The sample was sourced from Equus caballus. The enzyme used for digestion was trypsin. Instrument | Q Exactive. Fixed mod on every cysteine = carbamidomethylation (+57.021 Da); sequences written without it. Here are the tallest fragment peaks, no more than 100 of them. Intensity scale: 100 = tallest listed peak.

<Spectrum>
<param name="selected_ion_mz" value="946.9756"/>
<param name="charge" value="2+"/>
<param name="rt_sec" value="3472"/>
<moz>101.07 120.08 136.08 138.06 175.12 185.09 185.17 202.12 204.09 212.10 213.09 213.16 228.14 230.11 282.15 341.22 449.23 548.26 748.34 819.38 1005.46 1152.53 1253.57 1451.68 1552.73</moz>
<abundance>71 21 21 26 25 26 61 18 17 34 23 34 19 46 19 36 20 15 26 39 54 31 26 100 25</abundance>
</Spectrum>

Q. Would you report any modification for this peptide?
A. Modifications to report: none.

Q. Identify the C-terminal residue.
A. R, that is, arginine.

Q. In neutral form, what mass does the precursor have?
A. That works out to 1891.937 Da: (m/z − 1.00728) × 2.

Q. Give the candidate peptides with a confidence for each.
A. LVQTPTTFWAAENVCR, probability 99%

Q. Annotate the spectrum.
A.
101.07 imm Q
120.08 imm F
175.12 y1
185.17 a2
202.12 int(QT-CO)
212.10 int(QT-H2O)
213.16 b2
228.14 int(VQ)
230.11 int(QT)
341.22 b3
548.26 y4
748.34 y6
819.38 y7
1005.46 y8
1152.53 y9
1253.57 y10
1451.68 y12
1552.73 y13

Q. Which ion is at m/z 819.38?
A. The m/z 819.38 peak is y7, meaning the last 7 residues (AAENVCR), charge 1+.

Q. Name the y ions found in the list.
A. y1, y4, y6, y7, y8, y9, y10, y12 and y13.

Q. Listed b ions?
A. b2 and b3.